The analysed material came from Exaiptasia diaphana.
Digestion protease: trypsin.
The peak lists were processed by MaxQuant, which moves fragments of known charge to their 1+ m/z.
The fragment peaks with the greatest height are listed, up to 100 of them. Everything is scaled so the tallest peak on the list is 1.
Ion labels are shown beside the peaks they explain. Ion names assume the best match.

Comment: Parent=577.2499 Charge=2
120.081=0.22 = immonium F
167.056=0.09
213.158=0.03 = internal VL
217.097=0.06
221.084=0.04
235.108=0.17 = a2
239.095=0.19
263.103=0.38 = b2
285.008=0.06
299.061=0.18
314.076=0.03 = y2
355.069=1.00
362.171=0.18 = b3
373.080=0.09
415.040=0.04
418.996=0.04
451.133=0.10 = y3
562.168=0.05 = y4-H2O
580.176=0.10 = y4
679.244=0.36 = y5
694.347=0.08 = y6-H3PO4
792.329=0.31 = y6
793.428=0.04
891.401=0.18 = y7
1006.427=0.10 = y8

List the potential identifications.
FDVLVEHQS(ph) (0.99)

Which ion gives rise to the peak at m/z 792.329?
m/z 792.329 is y6: the last 6 residues (LVEHQS), charge 1+.

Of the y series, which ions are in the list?
y2, y3, y4, y5, y6, y7 and y8.

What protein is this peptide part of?
Uncharacterized protein (A0A913Y0X3), residues 170 to 178; number of other genes with the same peptide: 2.

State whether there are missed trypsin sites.
None were missed.